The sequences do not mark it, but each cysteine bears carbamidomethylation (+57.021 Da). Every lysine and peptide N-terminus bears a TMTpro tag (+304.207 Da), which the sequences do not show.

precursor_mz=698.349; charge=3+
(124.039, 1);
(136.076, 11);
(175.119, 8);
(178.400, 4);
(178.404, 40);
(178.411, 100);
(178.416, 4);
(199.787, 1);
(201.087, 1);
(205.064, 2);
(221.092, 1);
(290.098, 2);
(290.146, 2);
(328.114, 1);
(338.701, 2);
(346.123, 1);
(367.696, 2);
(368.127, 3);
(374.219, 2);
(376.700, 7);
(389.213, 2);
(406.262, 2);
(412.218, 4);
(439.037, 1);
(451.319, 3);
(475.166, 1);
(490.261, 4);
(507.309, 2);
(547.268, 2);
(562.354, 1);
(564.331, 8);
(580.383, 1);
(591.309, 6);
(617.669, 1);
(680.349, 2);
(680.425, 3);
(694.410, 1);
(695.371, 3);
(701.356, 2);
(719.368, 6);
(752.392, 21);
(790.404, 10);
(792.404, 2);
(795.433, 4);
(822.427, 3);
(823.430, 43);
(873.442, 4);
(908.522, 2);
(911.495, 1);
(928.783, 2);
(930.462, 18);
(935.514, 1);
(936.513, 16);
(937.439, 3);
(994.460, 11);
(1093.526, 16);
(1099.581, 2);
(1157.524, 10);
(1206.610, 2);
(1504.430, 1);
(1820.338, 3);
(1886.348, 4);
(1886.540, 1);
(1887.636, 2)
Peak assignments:
175.119  y1 +R
290.146  y2 +D
389.213  y3 +V
490.261  y4 +T
591.309  y5 +T
719.368  y6 +Q
790.404  y7 +A
937.439  y8 +M(+15.99)
994.460  y9 +G
1157.524  y10 +Y
406.262  b1 +T
507.309  b2 +T
564.331  b3 +G
695.371  b4 +M
752.392  b5 +G
823.430  b6 +A
936.513  b7 +I
1099.581  b8 +Y
701.356  y6-18
873.442  y8-64
930.462  y9-64
1093.526  y10-64
1206.610  y11-64
795.433  a6
908.522  a7
368.127  internal YGM(+15.99)
136.076  immonium Y
Putative peptide: TTGMGAIYGM(+15.99)AQTTVDR
Confidence: near certain
Mods: oxidation on M10
Molecular formula: C81[13C]7H146N22[15N]2O30S2
Theoretical neutral mass: 2092.0254 Da
Intensity explained: 51%
Taxon: Homo sapiens
Observed mass: 2092.025 Da
Order not shown by the fragments: none

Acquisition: Organism(s): Homo sapiens. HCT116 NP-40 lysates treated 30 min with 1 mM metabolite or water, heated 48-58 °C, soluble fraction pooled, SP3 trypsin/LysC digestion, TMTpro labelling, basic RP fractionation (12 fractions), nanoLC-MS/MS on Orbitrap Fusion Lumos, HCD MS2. Recorded for this sample: strain: HCT116; material: cell lysate; extract: soluble fraction after 48-58 °C heat gradient; multiplexed treatments: water control, O-acetyl-ADP-ribose, ADP-ribose, nicotinamide, NAD, AMP (1 mM each). Protease used: trypsin. The spectra come from Orbitrap Fusion Lumos, and fragmentation was by HCD.